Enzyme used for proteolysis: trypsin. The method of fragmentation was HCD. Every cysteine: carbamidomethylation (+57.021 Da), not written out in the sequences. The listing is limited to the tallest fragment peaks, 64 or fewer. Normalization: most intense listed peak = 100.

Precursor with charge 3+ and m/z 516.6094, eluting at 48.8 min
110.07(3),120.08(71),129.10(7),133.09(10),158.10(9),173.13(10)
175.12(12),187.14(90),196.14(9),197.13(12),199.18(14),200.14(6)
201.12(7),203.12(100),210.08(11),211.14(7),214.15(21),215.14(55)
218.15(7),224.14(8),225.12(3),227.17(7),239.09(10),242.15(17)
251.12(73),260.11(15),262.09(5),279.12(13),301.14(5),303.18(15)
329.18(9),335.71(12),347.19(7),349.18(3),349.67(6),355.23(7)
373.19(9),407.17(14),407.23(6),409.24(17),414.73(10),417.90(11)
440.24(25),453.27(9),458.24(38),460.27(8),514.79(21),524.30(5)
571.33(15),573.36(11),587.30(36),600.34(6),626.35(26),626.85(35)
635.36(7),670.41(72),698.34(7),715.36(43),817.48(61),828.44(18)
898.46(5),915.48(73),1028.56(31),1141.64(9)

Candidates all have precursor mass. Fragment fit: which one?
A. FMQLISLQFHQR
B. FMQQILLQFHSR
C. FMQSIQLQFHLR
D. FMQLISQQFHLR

A. The b and y ions that match come to 16 for A, 6 for B, 6 for C and 12 for D.

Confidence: near certain
Fragment ions: immonium H at 110.07, immonium F at 120.08, int. IS-28 at 173.13, y1 at 175.12, int. LI-28 at 199.18, int. IS at 201.12, int. QL-28 at 214.15, int. LI at 227.17, int. QL at 242.15, a2 at 251.12, int. MQ at 260.11, b2 at 279.12, y2 at 303.18, int. SLQ at 329.18, y5-17^2+ at 349.67, int. QLI at 355.23, int. MQL at 373.19, b3 at 407.17, y6^2+ at 414.73, y3 at 440.24, y7^2+ at 458.24, y8^2+ at 514.79, y9^2+ at 571.33, y4 at 587.30, y10-18^2+ at 626.35, y10-17^2+ at 626.85, y10^2+ at 635.36, y5-17 at 698.34, y5 at 715.36, y6 at 828.44, y7-17 at 898.46, y7 at 915.48, y8 at 1028.56, y9 at 1141.64